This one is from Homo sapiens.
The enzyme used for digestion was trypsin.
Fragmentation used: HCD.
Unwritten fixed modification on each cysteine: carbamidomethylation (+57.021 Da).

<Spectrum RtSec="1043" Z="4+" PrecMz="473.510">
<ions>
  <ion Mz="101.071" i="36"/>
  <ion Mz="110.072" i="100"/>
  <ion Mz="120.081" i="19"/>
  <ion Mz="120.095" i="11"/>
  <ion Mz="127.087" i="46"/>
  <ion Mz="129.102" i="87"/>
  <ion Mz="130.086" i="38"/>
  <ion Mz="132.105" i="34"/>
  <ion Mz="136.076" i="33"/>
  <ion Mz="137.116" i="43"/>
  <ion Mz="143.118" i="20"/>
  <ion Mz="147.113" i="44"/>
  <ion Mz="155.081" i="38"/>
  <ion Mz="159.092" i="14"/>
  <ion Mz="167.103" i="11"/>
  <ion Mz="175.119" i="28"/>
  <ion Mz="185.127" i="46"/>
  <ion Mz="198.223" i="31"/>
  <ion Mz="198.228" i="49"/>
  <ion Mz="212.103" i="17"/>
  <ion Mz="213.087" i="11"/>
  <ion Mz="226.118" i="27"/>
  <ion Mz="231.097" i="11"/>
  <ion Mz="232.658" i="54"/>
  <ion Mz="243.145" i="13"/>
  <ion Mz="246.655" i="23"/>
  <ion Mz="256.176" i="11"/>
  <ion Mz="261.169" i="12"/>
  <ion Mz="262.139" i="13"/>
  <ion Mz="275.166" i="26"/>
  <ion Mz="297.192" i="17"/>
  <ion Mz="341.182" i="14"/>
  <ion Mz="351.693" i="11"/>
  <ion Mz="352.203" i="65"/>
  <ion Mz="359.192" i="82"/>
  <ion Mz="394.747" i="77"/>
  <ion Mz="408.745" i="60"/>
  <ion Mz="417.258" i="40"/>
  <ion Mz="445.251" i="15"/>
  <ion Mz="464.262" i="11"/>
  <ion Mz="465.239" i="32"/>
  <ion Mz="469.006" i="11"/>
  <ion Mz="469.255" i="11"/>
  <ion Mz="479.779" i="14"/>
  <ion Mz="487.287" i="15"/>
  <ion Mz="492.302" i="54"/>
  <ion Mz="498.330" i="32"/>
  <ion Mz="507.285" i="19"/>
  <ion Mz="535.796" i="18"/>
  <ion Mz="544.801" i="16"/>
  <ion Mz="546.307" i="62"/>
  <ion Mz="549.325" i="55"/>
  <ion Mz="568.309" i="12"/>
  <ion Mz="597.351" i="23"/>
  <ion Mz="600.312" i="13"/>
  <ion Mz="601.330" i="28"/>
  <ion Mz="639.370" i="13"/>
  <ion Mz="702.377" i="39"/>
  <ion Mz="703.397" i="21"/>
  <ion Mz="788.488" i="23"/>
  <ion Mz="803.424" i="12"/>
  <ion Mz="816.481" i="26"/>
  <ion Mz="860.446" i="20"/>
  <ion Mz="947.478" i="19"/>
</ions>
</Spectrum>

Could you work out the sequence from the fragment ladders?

For the precursor at m/z 473.510 in charge state 4+, the neutral mass is 1890.011 Da.

Start at 19.018 (water plus a proton) and follow the y series from the C-terminus:
y1 147.113: +128.095 = K
y2 262.139: +115.026 = a gap consistent with D
y3 359.192: +97.053 = P
y4 487.287: +128.095 = K
y5 601.330: +114.043 = N
y6 702.377: +101.047 = T
y7 803.424: +101.047 = T
y8 860.446: +57.022 = G
y9 947.478: +87.032 = S
Beyond the last y ion, up to the whole peptide (MH+): 943.54 = a gap that this step does not resolve

b series, read from the N-terminus, starting from a proton (1.007):
b2 256.176: +255.169 = a gap that may be R + V (this step gives no order)
b4 492.302: +236.126 = a gap that may be H + V (this step gives no order)
b5 549.325: +57.023 = G
b7 703.397: +154.072 = a gap that may be G + P (this step gives no order)
b8 816.481: +113.084 = L/I

Joining the ladders at b 816.481 and y 947.478: 128.07 = Q

So far the sequence reads [255.169 Da][236.126 Da]G[154.072 Da]LQSGTTNKP[115.026 Da]K, with masses in place of the unread parts. L = Leu or Ile.

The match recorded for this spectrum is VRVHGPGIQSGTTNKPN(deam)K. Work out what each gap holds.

VR weighs 255.170, for the gap of 255.169.
VH weighs 236.127, for the gap of 236.126.
PG weighs 154.074, for the gap of 154.072.
N(deam) weighs 115.027, for the gap of 115.026.
The whole peptide comes to 1890.007 Da, against 1890.011 measured.

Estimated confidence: 0.99
Annotated peaks:
y1: 147.11
y2: 262.14
y3: 359.19
y4: 487.29
y5: 601.33
y6: 702.38
y6^2: 351.69
y7: 803.42
y8: 860.45
y9: 947.48
b2: 256.18
b4: 492.30
b4^2: 246.66
b5: 549.33
b5^2: 275.17
b7: 703.40
b7^2: 352.20
b8: 816.48
b8^2: 408.75
b11^2: 544.80
y1-H2O: 129.10
y1-NH3: 130.09
y3-H2O: 341.18
y9-H2O^2: 465.24
b2-NH3^2: 120.08
b9-NH3^2: 464.26
b10-H2O^2: 507.29
b11-H2O^2: 535.80
a8: 788.49
prec-H2O^4: 469.01
prec-NH3^4: 469.26
internal GP-CO: 127.09
internal GP: 155.08
internal GPG: 212.10
internal PN(deam): 213.09
internal NK: 243.15
Imm-Q: 101.07
Imm-H: 110.07